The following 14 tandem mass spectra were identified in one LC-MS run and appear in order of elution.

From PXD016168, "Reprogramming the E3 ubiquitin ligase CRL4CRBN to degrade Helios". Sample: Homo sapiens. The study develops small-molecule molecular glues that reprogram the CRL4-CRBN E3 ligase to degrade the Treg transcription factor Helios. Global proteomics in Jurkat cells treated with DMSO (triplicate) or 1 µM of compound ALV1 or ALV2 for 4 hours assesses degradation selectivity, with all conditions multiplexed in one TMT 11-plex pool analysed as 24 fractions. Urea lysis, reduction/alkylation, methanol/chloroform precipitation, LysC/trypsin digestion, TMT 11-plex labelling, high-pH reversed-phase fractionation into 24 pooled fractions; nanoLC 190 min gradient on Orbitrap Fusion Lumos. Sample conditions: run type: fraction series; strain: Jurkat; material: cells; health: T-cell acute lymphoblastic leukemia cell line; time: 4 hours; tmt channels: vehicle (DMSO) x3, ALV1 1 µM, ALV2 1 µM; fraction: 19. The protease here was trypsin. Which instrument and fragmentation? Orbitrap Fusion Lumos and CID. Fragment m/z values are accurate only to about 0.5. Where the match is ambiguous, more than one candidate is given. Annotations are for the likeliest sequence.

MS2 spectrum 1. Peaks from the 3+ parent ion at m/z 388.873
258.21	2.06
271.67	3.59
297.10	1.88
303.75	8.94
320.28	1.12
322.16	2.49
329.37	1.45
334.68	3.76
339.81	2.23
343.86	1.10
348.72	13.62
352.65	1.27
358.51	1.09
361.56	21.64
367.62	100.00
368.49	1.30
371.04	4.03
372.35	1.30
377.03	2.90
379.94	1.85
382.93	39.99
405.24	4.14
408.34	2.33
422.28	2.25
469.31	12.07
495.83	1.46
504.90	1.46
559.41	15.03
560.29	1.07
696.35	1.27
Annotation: 322.16 [y2] | 469.31 [y3] | 303.75 [y4 2+] | 361.56 [y5 2+] | 559.41 [b3] | 348.72 [b4 2+] | 422.28 [b5 2+] | 339.81 [b4-H2O 2+] | 382.93 [precursor-H2O 3+] | 560.29 [b3 13C]
Proposed sequence: [+229.1629]-ITDHFM[+15.9949]R
Confidence: 0.99
Bond coverage: 4 of 6

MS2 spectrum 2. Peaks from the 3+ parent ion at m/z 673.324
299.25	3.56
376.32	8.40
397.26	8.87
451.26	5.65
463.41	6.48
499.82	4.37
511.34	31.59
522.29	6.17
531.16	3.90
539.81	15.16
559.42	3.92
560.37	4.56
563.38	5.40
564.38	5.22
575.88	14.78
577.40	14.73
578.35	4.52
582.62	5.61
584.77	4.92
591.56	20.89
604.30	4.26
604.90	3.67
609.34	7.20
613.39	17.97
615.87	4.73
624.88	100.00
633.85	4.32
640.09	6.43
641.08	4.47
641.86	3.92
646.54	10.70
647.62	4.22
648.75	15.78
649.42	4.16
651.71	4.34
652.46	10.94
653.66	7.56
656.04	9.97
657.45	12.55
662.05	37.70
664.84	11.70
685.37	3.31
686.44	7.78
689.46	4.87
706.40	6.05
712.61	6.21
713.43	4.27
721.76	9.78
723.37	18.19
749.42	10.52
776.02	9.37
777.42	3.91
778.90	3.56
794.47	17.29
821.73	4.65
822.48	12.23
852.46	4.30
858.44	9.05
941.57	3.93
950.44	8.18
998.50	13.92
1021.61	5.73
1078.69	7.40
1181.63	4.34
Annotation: 376.32 [y1] | 463.41 [y2] | 577.40 [y3] | 706.40 [y4] | 1181.63 [b10] | 591.56 [b10 2+] | 721.76 [b12 2+] | 559.42 [y3-H2O] | 560.37 [y3-NH3] | 689.46 [y4-NH3] | 613.39 [b5-H2O] | 578.35 [y3 13C]
Proposed sequence: [+229.1629]-ISGSGSNSDM[+15.9949]MENSK[+229.1629]
Confidence: 0.85
Other possibilities: [+229.1629]-ISGSGSNSDMM[+15.9949]ENSK[+229.1629] (prob. 0.05)
The peaks do not settle the modification site.
Bond coverage: 5 of 14

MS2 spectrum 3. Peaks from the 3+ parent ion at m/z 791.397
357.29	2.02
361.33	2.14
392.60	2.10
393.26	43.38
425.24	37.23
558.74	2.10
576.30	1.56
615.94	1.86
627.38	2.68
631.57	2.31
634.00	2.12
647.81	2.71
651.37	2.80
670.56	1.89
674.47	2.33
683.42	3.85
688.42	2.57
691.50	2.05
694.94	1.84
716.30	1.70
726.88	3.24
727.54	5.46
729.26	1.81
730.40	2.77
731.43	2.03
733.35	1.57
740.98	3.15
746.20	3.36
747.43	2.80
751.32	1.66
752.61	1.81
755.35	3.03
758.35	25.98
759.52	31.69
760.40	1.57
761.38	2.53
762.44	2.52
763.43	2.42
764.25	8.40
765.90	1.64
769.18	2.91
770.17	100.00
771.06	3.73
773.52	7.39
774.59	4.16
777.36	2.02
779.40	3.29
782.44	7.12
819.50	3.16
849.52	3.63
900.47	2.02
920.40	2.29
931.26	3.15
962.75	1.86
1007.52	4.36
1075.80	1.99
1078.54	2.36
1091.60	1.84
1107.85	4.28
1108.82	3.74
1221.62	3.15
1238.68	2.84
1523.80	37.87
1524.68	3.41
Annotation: 576.30 [y4] | 819.50 [y7] | 920.40 [y8] | 1007.52 [y9] | 1078.54 [y10] | 1238.68 [y11] | 1523.80 [y14] | 425.24 [b3 2+] | 683.42 [b8 2+] | 726.88 [b9 2+] | 777.36 [b10 2+] | 1221.62 [y11-NH3] | 1524.68 [y14 13C]
Proposed sequence: [+229.1629]-K[+229.1629]M[+15.9949]DPSTC[+57.0215]ASTGSVQWSR
Confidence: 0.99
Bond coverage: 7 of 16

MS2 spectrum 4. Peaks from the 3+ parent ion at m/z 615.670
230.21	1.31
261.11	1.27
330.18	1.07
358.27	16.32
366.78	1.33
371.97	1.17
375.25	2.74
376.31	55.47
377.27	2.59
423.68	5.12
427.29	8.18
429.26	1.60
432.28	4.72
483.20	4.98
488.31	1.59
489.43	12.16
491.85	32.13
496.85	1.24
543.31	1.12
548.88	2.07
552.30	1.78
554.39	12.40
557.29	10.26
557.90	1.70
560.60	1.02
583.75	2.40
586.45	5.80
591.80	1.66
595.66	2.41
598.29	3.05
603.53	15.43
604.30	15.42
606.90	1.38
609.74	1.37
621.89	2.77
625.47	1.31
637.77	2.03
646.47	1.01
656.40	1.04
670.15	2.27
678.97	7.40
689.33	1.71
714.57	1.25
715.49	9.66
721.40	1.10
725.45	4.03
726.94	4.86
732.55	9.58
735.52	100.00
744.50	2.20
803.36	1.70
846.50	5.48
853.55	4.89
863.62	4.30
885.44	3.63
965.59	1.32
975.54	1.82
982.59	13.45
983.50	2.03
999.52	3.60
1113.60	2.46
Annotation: 376.31 [y1] | 489.43 [y2] | 603.53 [y3] | 732.55 [y4] | 863.62 [y5] | 432.28 [y5 2+] | 744.50 [y11 2+] | 358.27 [b1] | 554.39 [b3] | 725.45 [b5] | 853.55 [b6] | 982.59 [b7] | 491.85 [b7 2+] | 1113.60 [b8] | 557.29 [b8 2+] | 621.89 [b9 2+] | 678.97 [b10 2+] | 735.52 [b11 2+] | 586.45 [y3-NH3] | 715.49 [y4-NH3] | 846.50 [y5-NH3] | 427.29 [b6 2+ or a2] | 377.27 [y1 13C] | 983.50 [b7 13C]
Proposed sequence: [+229.1629]-QPVGNQEMENLK[+229.1629]
Confidence: 0.99
Bond coverage: 9 of 11

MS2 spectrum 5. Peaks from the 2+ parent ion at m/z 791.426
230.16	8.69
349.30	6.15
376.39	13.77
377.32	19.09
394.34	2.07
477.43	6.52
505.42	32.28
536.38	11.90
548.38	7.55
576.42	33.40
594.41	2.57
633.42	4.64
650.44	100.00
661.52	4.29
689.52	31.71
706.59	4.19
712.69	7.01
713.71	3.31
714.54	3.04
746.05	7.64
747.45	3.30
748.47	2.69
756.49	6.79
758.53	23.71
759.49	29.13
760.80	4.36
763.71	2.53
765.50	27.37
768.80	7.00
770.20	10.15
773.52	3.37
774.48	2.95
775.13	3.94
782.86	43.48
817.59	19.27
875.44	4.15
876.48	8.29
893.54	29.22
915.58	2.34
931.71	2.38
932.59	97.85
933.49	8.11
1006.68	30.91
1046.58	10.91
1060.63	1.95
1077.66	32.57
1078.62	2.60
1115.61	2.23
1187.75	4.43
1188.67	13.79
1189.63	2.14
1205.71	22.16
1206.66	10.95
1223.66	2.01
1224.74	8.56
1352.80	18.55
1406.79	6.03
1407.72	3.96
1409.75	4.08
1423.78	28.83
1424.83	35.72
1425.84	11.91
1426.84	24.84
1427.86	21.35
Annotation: 376.39 [y1] | 536.38 [y2] | 650.44 [y3] | 765.50 [y4] | 893.54 [y5] | 1006.68 [y6] | 1077.66 [y7] | 1205.71 [y8] | 377.32 [b1] | 505.42 [b2] | 576.42 [b3] | 689.52 [b4] | 817.59 [b5] | 932.59 [b6] | 1046.58 [b7] | 633.42 [y3-NH3] | 747.45 [y4-H2O] | 875.44 [y5-H2O] | 876.48 [y5-NH3] | 1060.63 [y7-NH3] | 1187.75 [y8-H2O] | 594.41 [y8-H2O 2+] | 915.58 [b6-NH3] | 349.30 [a1] | 477.43 [a2] | 548.38 [a3] | 661.52 [a4] | 1188.67 [b8-H2O or y8-NH3] | 782.86 [precursor-H2O 2+] | 933.49 [b6 13C] | 1078.62 [y7 13C]
Proposed sequence: [+229.1629]-FQALQDNC[+57.0215]K[+229.1629]
Confidence: 0.99
Bond coverage: 8 of 8

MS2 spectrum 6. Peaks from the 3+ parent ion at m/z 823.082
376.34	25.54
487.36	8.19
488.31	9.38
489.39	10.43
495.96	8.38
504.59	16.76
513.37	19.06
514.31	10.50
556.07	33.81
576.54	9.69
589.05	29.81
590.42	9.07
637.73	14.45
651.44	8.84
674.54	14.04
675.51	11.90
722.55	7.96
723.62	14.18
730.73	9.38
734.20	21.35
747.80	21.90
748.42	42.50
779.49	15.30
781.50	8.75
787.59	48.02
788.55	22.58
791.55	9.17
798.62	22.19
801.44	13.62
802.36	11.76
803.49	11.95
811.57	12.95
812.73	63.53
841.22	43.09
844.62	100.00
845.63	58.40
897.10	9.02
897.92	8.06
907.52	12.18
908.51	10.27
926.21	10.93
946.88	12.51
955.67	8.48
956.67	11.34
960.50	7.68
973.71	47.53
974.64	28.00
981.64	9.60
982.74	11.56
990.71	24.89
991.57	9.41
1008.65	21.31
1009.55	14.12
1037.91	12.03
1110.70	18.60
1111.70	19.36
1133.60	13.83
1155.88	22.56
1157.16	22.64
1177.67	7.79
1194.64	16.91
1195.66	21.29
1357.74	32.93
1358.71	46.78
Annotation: 376.34 [y1] | 489.39 [y2] | 576.54 [y3] | 787.59 [y5] | 844.62 [y6] | 973.71 [y7] | 1110.70 [y8] | 556.07 [y8 2+] | 637.73 [y9 2+] | 730.73 [y10 2+] | 990.71 [y14 2+] | 488.31 [b2] | 651.44 [b3] | 779.49 [b4] | 907.52 [b5] | 1008.65 [b6] | 1194.64 [b7] | 1357.74 [b8] | 812.73 [b10 2+] | 841.22 [b11 2+] | 955.67 [y7-H2O] | 1177.67 [b7-NH3] | 803.49 [b10-H2O 2+] | 487.36 [y7 2+ or y10 3+] | 788.55 [y5 13C] | 845.63 [y6 13C] | 974.64 [y7 13C] | 1009.55 [b6 13C]
Proposed sequence: [+229.1629]-EEYQQTWYHEGPNSLK[+229.1629]
Confidence: 0.99
Bond coverage: 13 of 15

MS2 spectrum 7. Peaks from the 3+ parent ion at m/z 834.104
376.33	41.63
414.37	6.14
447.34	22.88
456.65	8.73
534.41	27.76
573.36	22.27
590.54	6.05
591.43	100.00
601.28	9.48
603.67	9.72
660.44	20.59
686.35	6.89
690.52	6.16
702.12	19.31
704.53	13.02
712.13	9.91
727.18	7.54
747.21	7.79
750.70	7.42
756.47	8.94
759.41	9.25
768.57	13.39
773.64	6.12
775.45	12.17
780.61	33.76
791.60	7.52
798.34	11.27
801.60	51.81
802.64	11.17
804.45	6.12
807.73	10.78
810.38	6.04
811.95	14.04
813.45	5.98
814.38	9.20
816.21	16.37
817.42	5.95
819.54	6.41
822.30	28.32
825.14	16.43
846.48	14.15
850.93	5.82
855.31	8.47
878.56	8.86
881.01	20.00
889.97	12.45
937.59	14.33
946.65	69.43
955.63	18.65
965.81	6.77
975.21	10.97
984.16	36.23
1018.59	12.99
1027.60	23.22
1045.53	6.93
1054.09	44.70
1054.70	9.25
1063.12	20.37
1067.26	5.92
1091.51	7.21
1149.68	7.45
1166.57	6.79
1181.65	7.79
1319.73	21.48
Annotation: 376.33 [y1] | 447.34 [y2] | 534.41 [y3] | 591.43 [y4] | 704.53 [y5] | 791.60 [y6] | 878.56 [y7] | 1181.65 [y10] | 414.37 [b2] | 801.60 [b6] | 1149.68 [b9] | 1319.73 [b11] | 660.44 [b11 2+] | 768.57 [b13 2+] | 811.95 [b14 2+] | 955.63 [b17 2+] | 984.16 [b18 2+] | 1027.60 [b19 2+] | 1063.12 [b20 2+] | 573.36 [y4-H2O] | 759.41 [b13-H2O 2+] | 846.48 [b15-H2O 2+] | 889.97 [b16-H2O 2+] | 946.65 [b17-H2O 2+] | 975.21 [b18-H2O 2+] | 1018.59 [b19-H2O 2+] | 1054.09 [b20-H2O 2+] | 802.64 [b6 13C]
Proposed sequence: [+229.1629]-ALSNSVSNM[+15.9949]GLSESSSLGSAK[+229.1629]
Confidence: 0.99
Bond coverage: 12 of 20

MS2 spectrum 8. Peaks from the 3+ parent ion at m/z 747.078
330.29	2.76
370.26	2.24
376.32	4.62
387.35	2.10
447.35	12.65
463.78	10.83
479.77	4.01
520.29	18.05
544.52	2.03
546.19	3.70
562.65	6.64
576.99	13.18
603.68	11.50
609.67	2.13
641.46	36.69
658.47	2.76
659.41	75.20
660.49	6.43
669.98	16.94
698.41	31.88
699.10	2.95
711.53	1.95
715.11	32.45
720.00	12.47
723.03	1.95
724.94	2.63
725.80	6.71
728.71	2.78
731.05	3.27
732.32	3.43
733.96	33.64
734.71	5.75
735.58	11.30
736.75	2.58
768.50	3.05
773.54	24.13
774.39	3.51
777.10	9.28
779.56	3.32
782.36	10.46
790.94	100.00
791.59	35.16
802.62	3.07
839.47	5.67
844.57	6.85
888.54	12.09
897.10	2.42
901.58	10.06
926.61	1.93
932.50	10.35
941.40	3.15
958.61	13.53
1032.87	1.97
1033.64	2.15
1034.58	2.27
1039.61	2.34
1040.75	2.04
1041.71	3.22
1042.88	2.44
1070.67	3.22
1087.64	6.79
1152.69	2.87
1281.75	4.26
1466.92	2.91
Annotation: 376.32 [y1] | 447.35 [y2] | 659.41 [y4] | 330.29 [y4 2+] | 773.54 [y5] | 387.35 [y5 2+] | 844.57 [y6] | 901.58 [y7] | 958.61 [y8] | 479.77 [y8 2+] | 1087.64 [y9] | 731.05 [y12 2+] | 779.56 [b5] | 926.61 [b6] | 463.78 [b6 2+] | 1039.61 [b7] | 520.29 [b7 2+] | 1152.69 [b8] | 576.99 [b8 2+] | 1281.75 [b9] | 641.46 [b9 2+] | 669.98 [b10 2+] | 698.41 [b11 2+] | 1466.92 [b12] | 733.96 [b12 2+] | 790.94 [b13 2+] | 839.47 [b14 2+] | 897.10 [b15 2+] | 932.50 [b16 2+] | 724.94 [b12-H2O 2+] | 782.36 [b13-H2O 2+ or b13-NH3 2+] | 660.49 [y4 13C] | 774.39 [y5 13C]
Proposed sequence: [+229.1629]-HEIAVM[+15.9949]LLEGGANPDAK[+229.1629]
Confidence: 0.99
Bond coverage: 12 of 16

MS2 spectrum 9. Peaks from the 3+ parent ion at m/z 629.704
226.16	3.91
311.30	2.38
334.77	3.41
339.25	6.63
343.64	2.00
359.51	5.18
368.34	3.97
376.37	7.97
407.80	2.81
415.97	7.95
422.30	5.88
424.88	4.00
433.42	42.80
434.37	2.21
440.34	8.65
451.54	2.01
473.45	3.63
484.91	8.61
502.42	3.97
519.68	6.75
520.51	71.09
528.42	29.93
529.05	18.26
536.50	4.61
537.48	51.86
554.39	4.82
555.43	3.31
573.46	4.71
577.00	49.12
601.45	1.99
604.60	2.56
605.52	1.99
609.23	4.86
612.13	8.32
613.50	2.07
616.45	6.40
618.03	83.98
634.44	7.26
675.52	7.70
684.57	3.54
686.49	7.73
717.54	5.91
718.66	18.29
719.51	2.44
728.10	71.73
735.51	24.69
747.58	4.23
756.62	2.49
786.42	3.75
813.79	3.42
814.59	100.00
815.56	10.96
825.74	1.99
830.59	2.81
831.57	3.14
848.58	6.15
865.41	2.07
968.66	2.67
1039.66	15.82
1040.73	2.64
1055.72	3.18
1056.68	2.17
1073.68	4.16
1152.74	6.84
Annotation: 376.37 [y1] | 433.42 [y2] | 634.44 [y4] | 735.51 [y5] | 848.58 [y6] | 424.88 [y6 2+] | 1073.68 [y9] | 537.48 [y9 2+] | 573.46 [b3] | 686.49 [b4] | 814.59 [b5] | 968.66 [b7] | 484.91 [b7 2+] | 1039.66 [b8] | 1152.74 [b9] | 577.00 [b9 2+] | 684.57 [b11 2+] | 728.10 [b12 2+] | 502.42 [y3-H2O] | 616.45 [y4-H2O] | 717.54 [y5-H2O] | 830.59 [y6-H2O] | 831.57 [y6-NH3] | 1055.72 [y9-H2O] | 528.42 [y9-H2O 2+] | 520.51 [b8 2+ or y3] | 434.37 [y2 13C] | 815.56 [b5 13C] | 1040.73 [b8 13C]
Proposed sequence: [+229.1629]-ELTLQPGALTNSGK[+229.1629]
Confidence: 0.99
Bond coverage: 10 of 13

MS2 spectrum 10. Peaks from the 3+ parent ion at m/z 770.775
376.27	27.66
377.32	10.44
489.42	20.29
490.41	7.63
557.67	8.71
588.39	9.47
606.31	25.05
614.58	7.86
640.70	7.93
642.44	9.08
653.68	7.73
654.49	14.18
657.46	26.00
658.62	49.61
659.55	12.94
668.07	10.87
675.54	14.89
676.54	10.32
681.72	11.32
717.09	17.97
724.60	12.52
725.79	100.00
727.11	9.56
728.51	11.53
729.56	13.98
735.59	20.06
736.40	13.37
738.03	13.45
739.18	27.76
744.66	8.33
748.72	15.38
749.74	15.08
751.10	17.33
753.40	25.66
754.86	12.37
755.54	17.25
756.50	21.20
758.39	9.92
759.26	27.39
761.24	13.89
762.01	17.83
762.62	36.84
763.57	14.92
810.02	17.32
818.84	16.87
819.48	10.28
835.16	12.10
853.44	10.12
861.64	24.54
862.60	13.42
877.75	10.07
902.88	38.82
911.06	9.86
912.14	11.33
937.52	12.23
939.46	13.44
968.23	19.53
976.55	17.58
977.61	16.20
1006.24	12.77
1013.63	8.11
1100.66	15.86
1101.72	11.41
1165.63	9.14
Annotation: 376.27 [y1] | 489.42 [y2] | 588.39 [y3] | 675.54 [y4] | 762.62 [y5] | 861.64 [y6] | 976.55 [y7] | 835.16 [y14 2+] | 642.44 [b4] | 755.54 [b5] | 1013.63 [b8] | 1100.66 [b9] | 668.07 [b11 2+] | 725.79 [b12 2+] | 968.23 [b17 2+] | 657.46 [y4-H2O] | 640.70 [y10-H2O 2+] | 614.58 [a4] | 902.88 [b16-H2O 2+ or b16-NH3 2+] | 490.41 [y2 13C] | 763.57 [y5 13C] | 862.60 [y6 13C] | 1101.72 [b9 13C]
Proposed sequence: [+229.1629]-ALVELSGNSPHDVSSVLK[+229.1629]
Confidence: 0.99
Bond coverage: 11 of 17

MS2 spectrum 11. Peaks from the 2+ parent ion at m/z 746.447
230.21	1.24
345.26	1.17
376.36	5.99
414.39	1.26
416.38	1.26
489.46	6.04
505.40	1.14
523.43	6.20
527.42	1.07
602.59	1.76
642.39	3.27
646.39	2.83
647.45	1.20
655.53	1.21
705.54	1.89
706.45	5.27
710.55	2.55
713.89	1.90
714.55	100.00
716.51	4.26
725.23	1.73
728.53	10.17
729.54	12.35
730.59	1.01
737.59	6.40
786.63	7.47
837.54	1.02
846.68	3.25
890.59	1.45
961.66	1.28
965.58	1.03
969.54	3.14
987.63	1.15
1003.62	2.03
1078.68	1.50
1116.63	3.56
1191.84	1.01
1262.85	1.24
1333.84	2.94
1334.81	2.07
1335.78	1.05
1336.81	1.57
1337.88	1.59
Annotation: 376.36 [y1] | 489.46 [y2] | 786.63 [y5] | 706.45 [b4] | 1003.62 [b7] | 1116.63 [b8] | 416.38 [a2] | 737.59 [precursor-H2O 2+]
Proposed sequence: [+229.1629]-DVM[+15.9949]DALILK[+229.1629]
Confidence: 0.90
Bond coverage: 3 of 8

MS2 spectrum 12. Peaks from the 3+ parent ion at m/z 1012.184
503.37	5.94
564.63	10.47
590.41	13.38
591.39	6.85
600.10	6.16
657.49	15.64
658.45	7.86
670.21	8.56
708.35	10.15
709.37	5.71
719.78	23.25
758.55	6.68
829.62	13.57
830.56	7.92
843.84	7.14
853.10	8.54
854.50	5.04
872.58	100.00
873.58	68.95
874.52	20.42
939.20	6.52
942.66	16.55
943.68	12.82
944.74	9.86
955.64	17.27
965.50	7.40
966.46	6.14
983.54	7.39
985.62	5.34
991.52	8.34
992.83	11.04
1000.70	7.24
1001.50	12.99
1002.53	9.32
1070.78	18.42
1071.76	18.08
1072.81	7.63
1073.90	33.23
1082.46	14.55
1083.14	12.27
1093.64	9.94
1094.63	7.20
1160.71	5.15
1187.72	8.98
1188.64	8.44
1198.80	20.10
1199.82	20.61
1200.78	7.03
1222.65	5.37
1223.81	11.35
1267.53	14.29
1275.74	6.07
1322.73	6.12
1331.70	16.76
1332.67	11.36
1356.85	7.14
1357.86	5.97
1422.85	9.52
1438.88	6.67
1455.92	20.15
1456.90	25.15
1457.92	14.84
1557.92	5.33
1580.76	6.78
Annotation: 503.37 [y5] | 590.41 [y6] | 872.58 [y9] | 1001.50 [y10] | 1187.72 [y12] | 1331.70 [y14] | 657.49 [b5] | 758.55 [b6] | 829.62 [b7] | 942.66 [b8] | 1070.78 [b9] | 564.63 [b10 2+] | 1198.80 [b11] | 1356.85 [b13] | 1455.92 [b14] | 1082.46 [b21 2+] | 854.50 [y9-H2O] | 1438.88 [b14-NH3] | 591.39 [y6 13C] | 658.45 [b5 13C] | 830.56 [b7 13C] | 873.58 [y9 13C] | 1002.53 [y10 13C] | 1188.64 [y12 13C] | 1332.67 [y14 13C] | 1357.86 [b13 13C]
Proposed sequence: [+229.1629]-TGGLVTALQGAGTVTM[+15.9949]GSGEEPGQSGASLR
Confidence: 0.90
Bond coverage: 15 of 29

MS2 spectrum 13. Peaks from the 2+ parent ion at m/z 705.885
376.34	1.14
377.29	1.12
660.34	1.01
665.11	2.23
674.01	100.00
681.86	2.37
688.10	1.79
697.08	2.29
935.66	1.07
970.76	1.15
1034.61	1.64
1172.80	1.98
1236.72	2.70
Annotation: 935.66 [b6] | 1236.72 [b9] | 697.08 [precursor-H2O 2+]
Proposed sequence: [+229.1629]-FNLM[+15.9949]AIVSDR
Confidence: 0.90
Bond coverage: 2 of 9

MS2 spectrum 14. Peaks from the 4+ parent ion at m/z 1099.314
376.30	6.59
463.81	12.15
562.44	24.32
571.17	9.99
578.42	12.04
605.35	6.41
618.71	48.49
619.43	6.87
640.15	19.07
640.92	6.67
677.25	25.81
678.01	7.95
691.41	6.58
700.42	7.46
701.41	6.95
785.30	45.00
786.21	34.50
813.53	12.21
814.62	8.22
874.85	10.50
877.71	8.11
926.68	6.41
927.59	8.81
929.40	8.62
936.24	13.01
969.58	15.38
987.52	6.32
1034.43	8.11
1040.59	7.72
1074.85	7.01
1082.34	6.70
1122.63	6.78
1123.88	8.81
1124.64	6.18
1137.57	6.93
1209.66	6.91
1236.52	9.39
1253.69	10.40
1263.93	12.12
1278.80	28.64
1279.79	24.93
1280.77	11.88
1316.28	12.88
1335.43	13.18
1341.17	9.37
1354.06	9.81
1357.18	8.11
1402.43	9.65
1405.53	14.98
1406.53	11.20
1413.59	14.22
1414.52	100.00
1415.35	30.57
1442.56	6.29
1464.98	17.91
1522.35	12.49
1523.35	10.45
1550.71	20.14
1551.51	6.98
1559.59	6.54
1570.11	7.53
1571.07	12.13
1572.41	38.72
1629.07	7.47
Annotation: 376.30 [y1] | 578.42 [y3] | 691.41 [y4] | 969.58 [y6] | 1278.80 [y9] | 640.15 [y9 2+] | 1413.59 [y23 2+] | 700.42 [b5] | 813.53 [b6] | 926.68 [b7] | 571.17 [b9 2+] | 1253.69 [b10] | 677.25 [b11 2+] | 785.30 [b13 2+] | 1122.63 [b9-H2O] | 814.62 [b6 13C] | 1279.79 [y9 13C]
Proposed sequence: [+229.1629]-EGGVQLLLTIVDTPGFGDAVDNSNC[+57.0215]WQPVIDYIDSK[+229.1629]
Confidence: 0.90
Bond coverage: 12 of 35